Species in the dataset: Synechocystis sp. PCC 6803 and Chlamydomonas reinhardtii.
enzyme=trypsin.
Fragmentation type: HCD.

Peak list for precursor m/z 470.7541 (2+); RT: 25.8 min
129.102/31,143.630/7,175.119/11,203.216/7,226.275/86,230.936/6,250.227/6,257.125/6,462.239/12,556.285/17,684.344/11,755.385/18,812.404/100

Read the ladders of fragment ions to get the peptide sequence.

Precursor m/z = 470.7541, charge = 2+, neutral mass = 939.494 Da.

y ladder (C-terminus first), start = water + proton (19.018):
y1 175.119: +156.101 = R
y? 556.285: +381.166 = a stretch of undetermined residues
y? 684.344: +128.059 = Q
y? 755.385: +71.041 = A
y? 812.404: +57.019 = G
Last y -> MH+ (whole peptide): 128.10 = K

Sequence with mass gaps: KGAQ<gap 381.166>R.

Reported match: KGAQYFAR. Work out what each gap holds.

YFA weighs 381.169, for the gap of 381.166.
The whole peptide comes to 939.493 Da, against 939.494 measured.

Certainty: almost certain, 99%
Peak assignments: 175.119 [y(1)]; 257.125 [int GAQ]; 462.239 [precursor-NH3 2+]; 556.285 [y(4)]; 684.344 [y(5)]; 755.385 [y(6)]; 812.404 [y(7)]